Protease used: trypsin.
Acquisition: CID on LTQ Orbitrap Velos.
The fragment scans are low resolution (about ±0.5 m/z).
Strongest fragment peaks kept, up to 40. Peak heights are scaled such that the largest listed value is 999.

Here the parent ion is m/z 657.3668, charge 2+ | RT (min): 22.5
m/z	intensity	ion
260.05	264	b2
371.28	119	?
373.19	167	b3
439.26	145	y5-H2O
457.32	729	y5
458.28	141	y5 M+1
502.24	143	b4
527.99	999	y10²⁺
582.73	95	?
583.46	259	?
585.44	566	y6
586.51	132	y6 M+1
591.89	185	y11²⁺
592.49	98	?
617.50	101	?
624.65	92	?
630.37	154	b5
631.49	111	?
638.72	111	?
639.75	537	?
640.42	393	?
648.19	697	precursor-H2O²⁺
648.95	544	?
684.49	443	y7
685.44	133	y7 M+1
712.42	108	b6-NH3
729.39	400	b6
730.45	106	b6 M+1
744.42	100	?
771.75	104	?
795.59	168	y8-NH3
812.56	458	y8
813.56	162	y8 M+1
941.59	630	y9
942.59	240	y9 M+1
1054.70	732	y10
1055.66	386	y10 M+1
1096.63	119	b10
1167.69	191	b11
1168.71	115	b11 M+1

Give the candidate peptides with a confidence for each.
MQLEQVKPAAAK
Confidence: confident, 99%

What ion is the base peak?
The peak at m/z 527.99 is the ion y10²⁺, which here means the last 10 residues (LEQVKPAAAK), charge 2+.

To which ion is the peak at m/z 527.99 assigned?
The peak at m/z 527.99 is assigned to y10²⁺, which represents the last 10 residues (LEQVKPAAAK), charge 2+.